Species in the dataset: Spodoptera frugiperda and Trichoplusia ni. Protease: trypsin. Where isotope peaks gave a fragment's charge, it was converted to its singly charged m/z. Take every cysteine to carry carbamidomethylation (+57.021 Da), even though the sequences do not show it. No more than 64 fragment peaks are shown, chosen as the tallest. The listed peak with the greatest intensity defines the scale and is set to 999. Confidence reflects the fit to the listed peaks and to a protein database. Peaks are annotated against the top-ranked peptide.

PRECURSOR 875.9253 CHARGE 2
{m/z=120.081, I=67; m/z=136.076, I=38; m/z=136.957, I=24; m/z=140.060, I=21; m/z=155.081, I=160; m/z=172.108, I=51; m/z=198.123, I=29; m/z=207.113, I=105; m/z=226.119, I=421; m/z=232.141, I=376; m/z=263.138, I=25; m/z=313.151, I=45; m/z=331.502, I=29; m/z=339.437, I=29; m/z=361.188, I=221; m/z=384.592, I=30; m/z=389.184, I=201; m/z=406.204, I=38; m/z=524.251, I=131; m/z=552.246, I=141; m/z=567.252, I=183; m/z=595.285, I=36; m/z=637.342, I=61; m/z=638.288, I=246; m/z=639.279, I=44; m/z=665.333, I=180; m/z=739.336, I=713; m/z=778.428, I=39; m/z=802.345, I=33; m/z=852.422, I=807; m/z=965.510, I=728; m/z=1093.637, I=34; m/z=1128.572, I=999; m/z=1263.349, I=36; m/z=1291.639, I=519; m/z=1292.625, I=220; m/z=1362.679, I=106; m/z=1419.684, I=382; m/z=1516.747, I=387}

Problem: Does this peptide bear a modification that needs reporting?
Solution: None to report.

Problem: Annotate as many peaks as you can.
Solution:
* 232.14 = y2 +GR
* 567.25 = y5 +GYD
* 638.29 = y6 +A
* 739.34 = y7 +T
* 852.42 = y8 +L
* 965.51 = y9 +L
* 1128.57 = y10 +Y
* 1291.64 = y11 +Y
* 1362.68 = y12 +A
* 1419.68 = y13 +G
* 1516.75 = y14 +P
* 389.18 = b4
* 207.11 = a2
* 361.19 = a4
* 155.08 = int. PG
* 226.12 = int. PGA
* 313.15 = int. SPGA
* 552.25 = int. PGAYY
* 665.33 = int. PGAYYL
* 120.08 = imm(F)
* 136.08 = imm(Y)

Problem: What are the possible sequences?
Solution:
  FSPGAYYLLTAGYDGR (very strong)